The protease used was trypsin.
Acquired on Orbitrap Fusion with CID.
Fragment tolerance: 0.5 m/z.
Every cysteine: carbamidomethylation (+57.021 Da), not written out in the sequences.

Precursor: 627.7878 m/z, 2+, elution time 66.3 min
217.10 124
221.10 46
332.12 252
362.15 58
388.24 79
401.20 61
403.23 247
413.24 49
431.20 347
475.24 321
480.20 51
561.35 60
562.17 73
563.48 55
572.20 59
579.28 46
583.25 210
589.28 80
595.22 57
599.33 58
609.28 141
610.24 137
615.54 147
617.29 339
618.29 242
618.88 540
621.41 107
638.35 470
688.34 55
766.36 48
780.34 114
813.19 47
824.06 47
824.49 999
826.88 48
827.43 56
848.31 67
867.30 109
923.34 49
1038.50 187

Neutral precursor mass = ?
The value is 1253.561 Da, the product of (m/z − 1.00728) and 2.

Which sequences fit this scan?
SEDVWYSNVR
Reliability: almost certain

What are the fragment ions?
y3 +NVR 388.24, y4 +S 475.24, y5 +Y 638.35, y6 +W 824.49, y7 +V 923.34, y8 +D 1038.50, b2 +SE 217.10, b3 +D 332.12, b4 +V 431.20, b5 +W 617.29, b6 +Y 780.34, b7 +S 867.30, y5-NH3 621.41, b4-H2O 413.24, b5-H2O 599.33, a4 403.23, a5 589.28, precursor-H2O++ 618.88

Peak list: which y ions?
y3, y4, y5, y6, y7 and y8.

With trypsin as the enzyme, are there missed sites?
Missed sites: 0.

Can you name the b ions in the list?
b2, b3, b4, b5, b6 and b7.